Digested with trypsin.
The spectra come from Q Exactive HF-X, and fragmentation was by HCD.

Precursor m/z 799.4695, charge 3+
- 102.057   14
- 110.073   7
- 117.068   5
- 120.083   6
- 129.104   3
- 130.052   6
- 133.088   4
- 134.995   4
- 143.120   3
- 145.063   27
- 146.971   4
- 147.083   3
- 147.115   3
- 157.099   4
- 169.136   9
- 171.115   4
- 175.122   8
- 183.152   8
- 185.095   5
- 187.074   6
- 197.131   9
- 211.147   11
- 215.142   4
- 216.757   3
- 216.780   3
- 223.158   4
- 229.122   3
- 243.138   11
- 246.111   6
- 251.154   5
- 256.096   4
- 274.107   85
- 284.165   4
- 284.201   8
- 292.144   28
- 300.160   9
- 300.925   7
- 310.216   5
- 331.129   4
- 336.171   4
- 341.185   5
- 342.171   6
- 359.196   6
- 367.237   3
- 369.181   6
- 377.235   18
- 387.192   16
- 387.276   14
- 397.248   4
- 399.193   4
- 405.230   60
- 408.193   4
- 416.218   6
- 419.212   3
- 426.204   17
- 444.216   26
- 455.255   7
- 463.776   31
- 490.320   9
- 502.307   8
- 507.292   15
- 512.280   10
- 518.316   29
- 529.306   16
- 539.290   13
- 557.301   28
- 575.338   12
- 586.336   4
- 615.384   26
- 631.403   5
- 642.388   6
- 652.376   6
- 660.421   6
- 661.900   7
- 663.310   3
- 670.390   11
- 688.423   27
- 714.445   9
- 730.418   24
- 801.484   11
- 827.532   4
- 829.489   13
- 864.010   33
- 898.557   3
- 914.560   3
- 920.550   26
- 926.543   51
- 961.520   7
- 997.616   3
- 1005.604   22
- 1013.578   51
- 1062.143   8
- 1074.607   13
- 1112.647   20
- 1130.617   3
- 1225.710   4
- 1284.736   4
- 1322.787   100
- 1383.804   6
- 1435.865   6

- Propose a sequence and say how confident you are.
  SGELGILPGHIPLVSPVDIDIVR
Probability: 0.99

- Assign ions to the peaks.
  1322.787	y12
274.107	b3
405.230	int LPGH
926.543	y8
1013.578	y9
864.010	y16²⁺
463.776	y8²⁺
292.144	int PGH
557.301	b6
145.063	b2
920.550	y17²⁺
444.216	b5
615.384	y5
730.418	y6
1005.604	y19²⁺
1112.647	y10
426.204	b5-H2O
387.192	b4
529.306	a6
507.292	y9²⁺
102.057	imm. E
387.276	y3
1074.607	b11
829.489	y7
539.290	b6-H2O
243.138	int EL
211.147	int LP
670.390	b7
169.136	int PV-CO
197.131	int PV
300.160	int GEL
502.307	y4
175.122	y1
183.152	int LP-CO
284.201	int LGI
1062.143	y20²⁺
110.073	imm. H
661.900	y12²⁺
961.520	b10
416.218	a5
246.111	a3
642.388	a7
369.181	b4-H2O
652.376	b7-H2O
187.074	int GE
1435.865	y13
359.196	a4
310.216	int PLV
251.154	int HI
117.068	a2
185.095	int SP
256.096	b3-H2O
171.115	int LG
586.336	b12²⁺
223.158	int HI-CO
399.193	int SPVD
157.099	int SP-CO
397.248	int PLVS
284.165	int VSP
215.142	int EL-CO
143.120	int LG-CO
229.122	int DI

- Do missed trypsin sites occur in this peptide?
  Count: 0.